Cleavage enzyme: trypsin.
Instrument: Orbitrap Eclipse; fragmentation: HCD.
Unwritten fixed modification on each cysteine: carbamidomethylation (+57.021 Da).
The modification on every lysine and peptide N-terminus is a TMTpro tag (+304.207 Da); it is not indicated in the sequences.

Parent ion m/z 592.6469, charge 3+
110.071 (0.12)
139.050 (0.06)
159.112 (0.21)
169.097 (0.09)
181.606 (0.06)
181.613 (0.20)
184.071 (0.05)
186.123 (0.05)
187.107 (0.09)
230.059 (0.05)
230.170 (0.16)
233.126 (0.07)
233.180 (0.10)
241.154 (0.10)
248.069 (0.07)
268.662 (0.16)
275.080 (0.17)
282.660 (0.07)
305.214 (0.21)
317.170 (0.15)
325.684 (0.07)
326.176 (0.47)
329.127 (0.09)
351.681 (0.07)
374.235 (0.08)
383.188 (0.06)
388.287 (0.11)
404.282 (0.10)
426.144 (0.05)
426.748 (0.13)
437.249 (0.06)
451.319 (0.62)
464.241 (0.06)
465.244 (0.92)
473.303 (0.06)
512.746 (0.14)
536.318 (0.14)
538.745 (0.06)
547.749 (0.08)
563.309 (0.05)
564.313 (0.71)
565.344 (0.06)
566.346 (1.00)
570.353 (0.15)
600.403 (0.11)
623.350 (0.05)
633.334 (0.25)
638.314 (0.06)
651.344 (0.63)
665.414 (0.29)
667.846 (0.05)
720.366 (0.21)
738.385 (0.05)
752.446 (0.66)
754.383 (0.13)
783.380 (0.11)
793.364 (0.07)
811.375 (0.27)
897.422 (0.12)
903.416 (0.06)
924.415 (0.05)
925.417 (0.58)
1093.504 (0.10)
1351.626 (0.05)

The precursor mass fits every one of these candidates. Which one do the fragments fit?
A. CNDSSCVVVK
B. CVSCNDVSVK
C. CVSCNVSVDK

Option: C; peptide: CVSCNVSVDK. Matched b and y ions stand at 2 for A, 7 for B and 9 for C.

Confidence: 99%
Peak annotations: 566.346 = y2 | 465.244 = b1 | 564.313 = b2 | 752.446 = y4 | 651.344 = b3 | 451.319 = y1 | 925.417 = b5 | 665.414 = y3 | 811.375 = b4 | 633.334 = b3-H2O | 305.214 = whole tag | 159.112 = int VS-CO | 275.080 = int CN | 536.318 = a2 | 897.422 = a5 | 783.380 = a4 | 1093.504 = b7-H2O | 169.097 = int VS-H2O | 187.107 = int VS | 248.069 = int SC | 793.364 = b4-H2O | 437.249 = a1 | 623.350 = a3 | 230.059 = int SC-H2O